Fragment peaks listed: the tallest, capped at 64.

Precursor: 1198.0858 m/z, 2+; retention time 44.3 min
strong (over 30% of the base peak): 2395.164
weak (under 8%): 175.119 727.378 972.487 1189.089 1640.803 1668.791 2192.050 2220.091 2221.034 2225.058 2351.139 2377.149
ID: VAGPQPAQTGAPQGSLGEYLFER and a sodium ion in place of a proton (+21.982 Da), position not fixed by the fragments (possible)
Fragment matches:
175.119 y1 +R
727.378 y5
2225.058 y21
1668.791 b18
2221.034 b22
1640.803 a18
1189.089 precursor-H2O++
2395.164 precursor

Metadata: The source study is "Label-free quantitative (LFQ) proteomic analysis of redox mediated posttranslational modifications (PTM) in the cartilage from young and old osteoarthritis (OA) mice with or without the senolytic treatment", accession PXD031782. The biological material was derived from Mus musculus. The sample: strain: C57BL/6; material: knee joint cartilage; health: osteoarthritis (anterior cruciate ligament transection). Protease: trypsin. Acquisition instrument: Q Exactive HF.